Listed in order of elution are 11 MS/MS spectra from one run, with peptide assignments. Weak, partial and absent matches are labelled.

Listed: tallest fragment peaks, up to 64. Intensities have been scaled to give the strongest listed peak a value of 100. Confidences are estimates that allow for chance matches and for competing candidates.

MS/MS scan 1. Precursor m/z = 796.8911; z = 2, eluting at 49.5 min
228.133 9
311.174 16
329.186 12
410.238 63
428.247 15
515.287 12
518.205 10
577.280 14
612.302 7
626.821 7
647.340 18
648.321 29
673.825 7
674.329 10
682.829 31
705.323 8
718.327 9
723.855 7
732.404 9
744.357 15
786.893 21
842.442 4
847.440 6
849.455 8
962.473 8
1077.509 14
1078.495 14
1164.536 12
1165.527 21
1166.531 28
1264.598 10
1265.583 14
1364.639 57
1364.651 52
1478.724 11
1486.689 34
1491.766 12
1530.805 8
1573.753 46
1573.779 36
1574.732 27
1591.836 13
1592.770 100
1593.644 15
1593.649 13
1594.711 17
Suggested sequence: NITVSDDTVAN[Deamidated]TVDK
Posterior probability: 0.55
Competing matches: NITVSDDTVANTVDK as its M+1 isotope - 0.40
The 1 Da shift has two readings: isotope or deamidation.
Fragment assignments under the best match: b2 = 228.133, b3-H2O = 311.174, b3 = 329.186, b4-H2O = 410.238, b4 = 428.247, b5 = 515.287, y5 = 577.280, b6-H2O = 612.302, y6 = 648.321, y13-H2O++ = 674.329, y10 = 1078.495, y11 = 1165.527, y11 M+1 = 1166.531, y12 = 1264.598, y14 = 1478.724, p = 1592.770

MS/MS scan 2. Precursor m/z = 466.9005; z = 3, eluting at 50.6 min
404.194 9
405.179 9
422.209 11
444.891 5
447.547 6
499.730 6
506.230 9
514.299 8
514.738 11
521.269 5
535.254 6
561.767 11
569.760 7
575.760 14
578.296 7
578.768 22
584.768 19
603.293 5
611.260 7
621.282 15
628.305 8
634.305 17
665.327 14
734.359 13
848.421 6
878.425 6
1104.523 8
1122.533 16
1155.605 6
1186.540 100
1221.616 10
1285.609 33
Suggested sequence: IVSAPELSGVQM[Oxidation]K with an aluminium ion in place of three protons (+23.958 Da) (unlocalised)
Posterior probability: 0.90
Competing matches: nothing close
Fragment assignments: y3-H2O = 404.194, y3-NH3 = 405.179, y3 = 422.209, y9-NH3++ = 506.230, y5-CH4SO = 514.299, y9++ = 514.738, y4 = 521.269, y5 = 578.296, y11-H2O++ = 584.768, b6 = 621.282, y12-H2O++ = 634.305, y6 = 665.327, b7 = 734.359, b9 = 878.425, y11-CH4SO = 1122.533, y11 = 1186.540, y12 = 1285.609

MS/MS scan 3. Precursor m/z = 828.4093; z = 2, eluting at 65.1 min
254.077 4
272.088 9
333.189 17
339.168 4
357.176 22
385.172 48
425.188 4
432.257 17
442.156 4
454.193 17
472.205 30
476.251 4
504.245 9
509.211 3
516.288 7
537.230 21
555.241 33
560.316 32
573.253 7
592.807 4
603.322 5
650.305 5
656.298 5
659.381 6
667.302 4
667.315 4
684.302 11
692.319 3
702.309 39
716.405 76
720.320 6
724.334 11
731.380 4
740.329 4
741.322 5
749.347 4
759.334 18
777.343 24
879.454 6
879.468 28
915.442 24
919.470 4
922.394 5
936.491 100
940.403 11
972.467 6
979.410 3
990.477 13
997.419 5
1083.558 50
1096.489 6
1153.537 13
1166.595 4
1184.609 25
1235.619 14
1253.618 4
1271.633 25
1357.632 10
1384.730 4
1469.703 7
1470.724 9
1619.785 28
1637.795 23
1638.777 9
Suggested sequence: NAIGFYGW[Oxidation]QSGLGNR
Posterior probability: 0.40
Competing matches: nothing close
Fragment assignments: b4-NH3 = 339.168, y5 = 516.288, y6 = 603.322, y7 = 731.380, y8-H2O = 915.442, y9-H2O = 972.467, y9 = 990.477, y10 = 1153.537, y12 = 1357.632, y13 = 1470.724

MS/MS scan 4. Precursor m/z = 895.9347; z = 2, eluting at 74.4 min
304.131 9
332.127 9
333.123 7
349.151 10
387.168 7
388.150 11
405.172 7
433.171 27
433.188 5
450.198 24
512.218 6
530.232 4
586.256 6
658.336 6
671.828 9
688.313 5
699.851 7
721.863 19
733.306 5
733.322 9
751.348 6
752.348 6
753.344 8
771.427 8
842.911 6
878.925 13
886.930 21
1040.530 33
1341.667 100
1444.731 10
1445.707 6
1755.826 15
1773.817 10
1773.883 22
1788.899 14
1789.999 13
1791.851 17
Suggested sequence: [Carbamidomethyl]-QYTPGFPGDLIEDGPK
Posterior probability: 0.40
Competing matches: nothing close
Fragment assignments: b2-NH3 = 332.127, b2 = 349.151, b3-NH3 = 433.171, b3 = 450.198, b4-NH3 = 530.232, b5-H2O = 586.256, y6 = 658.336, y14++ = 721.863, b6-H2O = 733.322, b6 = 751.348, y7 = 771.427, p-H2O++ = 886.930, y10 = 1040.530, y13 = 1341.667

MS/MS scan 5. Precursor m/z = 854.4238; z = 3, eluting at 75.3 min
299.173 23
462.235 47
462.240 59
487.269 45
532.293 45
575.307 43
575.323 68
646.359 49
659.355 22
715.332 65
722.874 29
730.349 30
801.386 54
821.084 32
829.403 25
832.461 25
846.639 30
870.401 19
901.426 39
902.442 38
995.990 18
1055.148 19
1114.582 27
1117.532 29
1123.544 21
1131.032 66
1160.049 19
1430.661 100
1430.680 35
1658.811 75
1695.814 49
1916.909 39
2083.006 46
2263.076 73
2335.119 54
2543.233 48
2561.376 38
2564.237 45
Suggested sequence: NLAYIANSGPLW[Oxidation]QNTTADQPGWK
Posterior probability: 0.70
Competing matches: nothing close
Fragment assignments: b3 = 299.173, b4 = 462.235, y4 = 487.269, b5 = 575.323, b6 = 646.359, y12-H2O++ = 715.332, y6 = 730.349, y7 = 801.386, y14++ = 829.403, y16++ = 901.426, y8 = 902.442, b11 = 1114.582, y10 = 1117.532, y20-NH3++ = 1123.544, y12-NH3 = 1430.661, y19-NH3 = 2083.006, y20 = 2263.076

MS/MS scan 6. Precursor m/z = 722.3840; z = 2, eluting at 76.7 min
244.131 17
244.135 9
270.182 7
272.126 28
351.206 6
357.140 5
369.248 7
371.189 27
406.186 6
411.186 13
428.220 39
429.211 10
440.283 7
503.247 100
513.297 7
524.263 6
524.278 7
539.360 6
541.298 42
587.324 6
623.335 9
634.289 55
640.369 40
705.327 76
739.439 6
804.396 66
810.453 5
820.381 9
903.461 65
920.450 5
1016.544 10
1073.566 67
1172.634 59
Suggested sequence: [Carbamidomethyl]-DVVGLVVAMPDGSK
Posterior probability: 0.65
Competing matches: D[Carbamidomethyl]VVGLVVAMPDGSK - 0.10
The fragments leave the site open.
Fragment assignments under the best match: a2 = 244.131, int(VGL) = 270.182, b2 = 272.126, int(PDGS) = 357.140, int(VVGL) = 369.248, b3 = 371.189, y4 = 406.186, b4 = 428.220, y5 = 503.247, b5 = 541.298, y6 = 634.289, b6 = 640.369, y7 = 705.327, b7 = 739.439, y8 = 804.396, y9 = 903.461, y10 = 1016.544, y11 = 1073.566, y12 = 1172.634

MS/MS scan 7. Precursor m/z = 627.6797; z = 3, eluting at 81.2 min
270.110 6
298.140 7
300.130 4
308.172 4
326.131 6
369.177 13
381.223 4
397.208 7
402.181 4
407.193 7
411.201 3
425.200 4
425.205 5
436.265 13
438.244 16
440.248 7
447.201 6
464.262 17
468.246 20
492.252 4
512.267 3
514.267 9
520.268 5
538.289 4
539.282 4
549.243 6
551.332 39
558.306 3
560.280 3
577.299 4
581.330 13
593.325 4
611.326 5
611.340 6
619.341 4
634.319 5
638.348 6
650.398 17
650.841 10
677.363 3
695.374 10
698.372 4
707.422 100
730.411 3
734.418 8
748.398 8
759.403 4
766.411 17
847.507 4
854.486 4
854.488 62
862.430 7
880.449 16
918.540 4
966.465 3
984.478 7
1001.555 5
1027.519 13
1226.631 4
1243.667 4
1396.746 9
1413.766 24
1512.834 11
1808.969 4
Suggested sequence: AS[Dehydrated]EVVIGGANFFGVLGHPK
Posterior probability: 0.55
Competing matches: ASE[Dehydrated]VVIGGANFFGVLGHPK - 0.30
The fragments leave the site open.
Fragment assignments under the best match: b3 = 270.110, int(S[Dehydrated]EV) = 298.140, int(GGAN) = 300.130, int(LGH) = 308.172, b4 = 369.177, y3 = 381.223, int(S[Dehydrated]EVV) = 397.208, y4 = 438.244, a5 = 440.248, b5 = 468.246, y5 = 551.332, y10++ = 558.306, b6 = 581.330, b7 = 638.348, y6 = 650.398, y13++ = 650.841, b8-H2O = 677.363, b8 = 695.374, y7 = 707.422, b9-H2O = 748.398, b9 = 766.411, y8 = 854.488, b10-H2O = 862.430, b10 = 880.449, y9 = 1001.555, b11 = 1027.519, y12-NH3 = 1226.631, y12 = 1243.667, y14-NH3 = 1396.746, y14 = 1413.766, y15 = 1512.834

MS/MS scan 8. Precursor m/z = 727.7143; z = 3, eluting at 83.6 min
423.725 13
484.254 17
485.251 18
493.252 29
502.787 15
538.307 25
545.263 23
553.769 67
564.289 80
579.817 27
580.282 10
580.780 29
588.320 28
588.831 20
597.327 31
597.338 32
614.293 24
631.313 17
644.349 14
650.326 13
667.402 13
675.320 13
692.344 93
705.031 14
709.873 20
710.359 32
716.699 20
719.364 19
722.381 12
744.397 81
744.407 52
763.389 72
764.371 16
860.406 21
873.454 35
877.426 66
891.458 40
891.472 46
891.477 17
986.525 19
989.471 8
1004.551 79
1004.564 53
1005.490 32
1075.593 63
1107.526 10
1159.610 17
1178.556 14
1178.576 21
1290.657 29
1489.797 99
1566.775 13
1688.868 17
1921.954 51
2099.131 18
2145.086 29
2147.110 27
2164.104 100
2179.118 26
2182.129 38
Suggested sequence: IQNQLFFIATQNAQAW[Trp->Kynurenin]QR
Posterior probability: 0.85
Competing matches: nothing close
Mods: oxidation to kynurenine on W16
Fragment assignments: b4 = 484.254, y3 = 493.252, y9-NH3++ = 545.263, y9++ = 553.769, y4 = 564.289, y10-H2O++ = 580.282, y10-NH3++ = 580.780, b5 = 597.338, y5-NH3 = 675.320, y5 = 692.344, y12-H2O++ = 710.359, y12++ = 719.364, b6 = 744.407, y6 = 763.389, y7-NH3 = 860.406, b7-H2O = 873.454, y7 = 877.426, b7 = 891.472, b8 = 1004.551, y8 = 1005.490, b9 = 1075.593, b10-NH3 = 1159.610, y11 = 1290.657, b13 = 1489.797, y13-H2O = 1566.775, b15 = 1688.868, y16-H2O = 1921.954

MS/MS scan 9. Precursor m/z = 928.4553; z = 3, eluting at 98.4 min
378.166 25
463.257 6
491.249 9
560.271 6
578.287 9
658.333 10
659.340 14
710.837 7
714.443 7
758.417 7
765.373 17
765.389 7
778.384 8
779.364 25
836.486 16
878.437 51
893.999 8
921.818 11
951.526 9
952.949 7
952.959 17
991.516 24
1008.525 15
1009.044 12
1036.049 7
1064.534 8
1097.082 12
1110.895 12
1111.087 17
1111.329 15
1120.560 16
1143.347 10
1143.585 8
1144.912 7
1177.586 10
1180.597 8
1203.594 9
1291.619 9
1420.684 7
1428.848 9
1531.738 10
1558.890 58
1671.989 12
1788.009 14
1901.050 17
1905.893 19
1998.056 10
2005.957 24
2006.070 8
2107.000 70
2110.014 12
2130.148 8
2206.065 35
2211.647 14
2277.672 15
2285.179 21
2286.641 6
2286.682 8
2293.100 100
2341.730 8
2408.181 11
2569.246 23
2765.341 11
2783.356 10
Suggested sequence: VDYLSVTTPYGISVSDWIEQTYPK with a sodium ion in place of a proton (+21.982 Da); the site is not settled
Posterior probability: 0.40
Competing matches: nothing close
Fragment assignments: b3 = 378.166, a4 = 463.257, b4 = 491.249, b5-H2O = 560.271, b5 = 578.287, b6-H2O = 659.340, y6 = 765.373, y16++ = 952.959, y8 = 1064.534, y21++ = 1203.594, b17 = 1905.893, y17 = 2005.957, y18 = 2107.000, y19 = 2206.065, y20 = 2293.100, y22 = 2569.246, p = 2783.356

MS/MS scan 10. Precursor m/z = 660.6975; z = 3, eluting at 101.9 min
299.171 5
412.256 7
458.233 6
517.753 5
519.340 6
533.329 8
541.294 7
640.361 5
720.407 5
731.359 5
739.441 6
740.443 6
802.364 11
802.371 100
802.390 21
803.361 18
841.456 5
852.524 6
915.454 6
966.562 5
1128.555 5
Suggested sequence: no reliable match

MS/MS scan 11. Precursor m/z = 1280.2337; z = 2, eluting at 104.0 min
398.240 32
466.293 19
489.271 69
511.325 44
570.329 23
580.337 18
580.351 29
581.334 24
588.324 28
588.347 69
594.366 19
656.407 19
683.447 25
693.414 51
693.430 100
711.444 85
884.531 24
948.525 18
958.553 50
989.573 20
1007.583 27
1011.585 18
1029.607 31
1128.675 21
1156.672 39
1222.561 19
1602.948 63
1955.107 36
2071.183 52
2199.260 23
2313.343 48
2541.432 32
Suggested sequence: no peptide assigned

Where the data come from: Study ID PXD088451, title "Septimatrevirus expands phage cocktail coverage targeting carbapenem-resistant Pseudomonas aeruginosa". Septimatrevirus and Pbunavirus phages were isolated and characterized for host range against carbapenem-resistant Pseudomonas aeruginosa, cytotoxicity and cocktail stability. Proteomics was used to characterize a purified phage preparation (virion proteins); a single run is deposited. Proteins were subjected to digestion with trypsin. Tandem mass spectra were obtained on timsTOF HT.